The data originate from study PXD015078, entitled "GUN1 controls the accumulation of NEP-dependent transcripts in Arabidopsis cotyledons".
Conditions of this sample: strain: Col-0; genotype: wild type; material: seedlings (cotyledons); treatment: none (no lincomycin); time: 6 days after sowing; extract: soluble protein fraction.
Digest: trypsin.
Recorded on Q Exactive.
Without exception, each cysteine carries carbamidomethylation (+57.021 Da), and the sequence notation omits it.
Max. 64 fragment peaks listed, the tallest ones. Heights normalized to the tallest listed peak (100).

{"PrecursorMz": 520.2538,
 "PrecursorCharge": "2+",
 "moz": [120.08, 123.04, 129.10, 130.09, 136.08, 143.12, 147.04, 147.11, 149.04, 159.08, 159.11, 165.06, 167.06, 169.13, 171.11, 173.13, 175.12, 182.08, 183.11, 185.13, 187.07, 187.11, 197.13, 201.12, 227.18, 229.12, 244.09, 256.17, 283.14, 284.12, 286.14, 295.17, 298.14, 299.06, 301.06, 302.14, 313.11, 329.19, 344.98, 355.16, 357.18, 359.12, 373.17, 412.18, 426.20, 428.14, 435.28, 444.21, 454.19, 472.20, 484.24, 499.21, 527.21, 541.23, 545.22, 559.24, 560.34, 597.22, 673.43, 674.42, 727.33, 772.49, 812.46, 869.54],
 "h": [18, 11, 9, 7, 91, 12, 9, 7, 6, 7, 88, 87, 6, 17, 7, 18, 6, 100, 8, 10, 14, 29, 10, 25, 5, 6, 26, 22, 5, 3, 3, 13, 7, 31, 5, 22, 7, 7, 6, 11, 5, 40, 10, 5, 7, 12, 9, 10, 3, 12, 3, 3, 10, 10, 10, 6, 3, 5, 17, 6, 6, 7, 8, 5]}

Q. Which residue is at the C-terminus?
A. It is tyrosine (Y).

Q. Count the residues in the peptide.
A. Length: 10 residues.

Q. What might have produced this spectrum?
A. SVDAGDLSLY - high

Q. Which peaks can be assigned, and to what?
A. 182.08: y1; 295.17: y2; 187.11: b2; 302.14: b3; 373.17: b4; 545.22: b6; 284.12: b3-H2O; 355.16: b4-H2O; 412.18: b5-H2O; 527.21: b6-H2O; 727.33: b8-H2O; 159.11: a2; 159.08: int. DA-CO; 173.13: int. LS-CO; 183.11: int. LS-H2O; 187.07: int. DA; 201.12: int. LS; 229.12: int. DL; 244.09: int. DAG; 286.14: int. VDA; 357.18: int. AGDL; 359.12: int. DAGD; 136.08: Imm-Y

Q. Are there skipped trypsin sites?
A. Missed cleavages: none.